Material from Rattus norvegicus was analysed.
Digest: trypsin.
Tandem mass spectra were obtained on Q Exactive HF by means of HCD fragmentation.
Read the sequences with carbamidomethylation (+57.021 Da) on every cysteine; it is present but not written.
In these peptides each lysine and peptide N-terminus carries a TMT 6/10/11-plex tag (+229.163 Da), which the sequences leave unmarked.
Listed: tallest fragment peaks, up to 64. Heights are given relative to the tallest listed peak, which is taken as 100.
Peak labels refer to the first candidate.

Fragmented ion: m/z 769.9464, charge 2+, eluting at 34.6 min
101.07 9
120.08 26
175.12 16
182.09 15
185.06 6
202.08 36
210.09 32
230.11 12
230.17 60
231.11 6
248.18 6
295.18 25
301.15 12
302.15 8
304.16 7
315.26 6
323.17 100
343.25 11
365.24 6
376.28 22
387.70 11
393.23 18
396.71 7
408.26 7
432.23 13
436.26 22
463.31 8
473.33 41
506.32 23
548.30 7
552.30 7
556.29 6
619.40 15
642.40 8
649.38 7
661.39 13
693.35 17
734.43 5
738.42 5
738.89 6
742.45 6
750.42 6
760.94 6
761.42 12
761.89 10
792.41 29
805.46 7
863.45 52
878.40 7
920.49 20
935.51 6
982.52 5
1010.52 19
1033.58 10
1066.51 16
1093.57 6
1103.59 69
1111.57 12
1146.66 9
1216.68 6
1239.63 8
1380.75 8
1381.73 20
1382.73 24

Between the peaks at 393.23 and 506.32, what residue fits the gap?
The gap comes to 113.09. The residue that fits is leucine or isoleucine (L/I), residue mass 113.08.

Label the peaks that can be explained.
376.28 is y1, 734.43 is y4, 920.49 is y6, 1033.58 is y7, 1146.66 is y8, 393.23 is b1, 506.32 is b2, 619.40 is b3, 805.46 is b5, 365.24 is a1, 760.94 is parent-H2O(2+), 101.07 is imm(Q), 230.17 is cleaved tag

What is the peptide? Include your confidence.
1. YLIGEQTEK, probability 99%

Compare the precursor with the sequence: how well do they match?
The calculated m/z equals 769.9452; accordingly, the error equals +1.6 ppm.

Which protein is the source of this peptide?
Phosphodiesterase (Pde1a, A0A8I5Y792), residues 41 to 49 (other genes whose proteins hold it: 1).

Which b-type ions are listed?
b1, b2, b3 and b5.

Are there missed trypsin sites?
None.